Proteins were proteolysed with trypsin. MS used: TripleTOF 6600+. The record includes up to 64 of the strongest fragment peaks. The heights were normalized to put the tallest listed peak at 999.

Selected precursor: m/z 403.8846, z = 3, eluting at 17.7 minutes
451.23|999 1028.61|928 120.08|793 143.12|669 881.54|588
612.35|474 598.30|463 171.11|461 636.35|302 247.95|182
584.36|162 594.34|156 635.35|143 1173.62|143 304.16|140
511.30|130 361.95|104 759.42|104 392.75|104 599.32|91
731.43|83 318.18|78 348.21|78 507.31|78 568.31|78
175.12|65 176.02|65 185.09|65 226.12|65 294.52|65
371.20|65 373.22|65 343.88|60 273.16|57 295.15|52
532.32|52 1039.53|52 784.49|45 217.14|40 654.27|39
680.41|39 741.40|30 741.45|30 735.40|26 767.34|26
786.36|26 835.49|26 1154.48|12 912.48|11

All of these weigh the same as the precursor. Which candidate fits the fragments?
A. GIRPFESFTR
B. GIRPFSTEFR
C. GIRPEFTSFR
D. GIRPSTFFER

Answer: D

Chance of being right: 0.99
Fragment matches: Imm-F (120.08), a2 (143.12), b2 (171.11), y1 (175.12), int PS (185.09), y3++ (226.12), y7+++ (295.15), y2 (304.16), y3 (451.23), b5 (511.30), b6-H2O (594.34), y4 (598.30), b6 (612.35), a7 (731.43), b7-H2O (741.40), b7 (759.42), y8 (1039.53)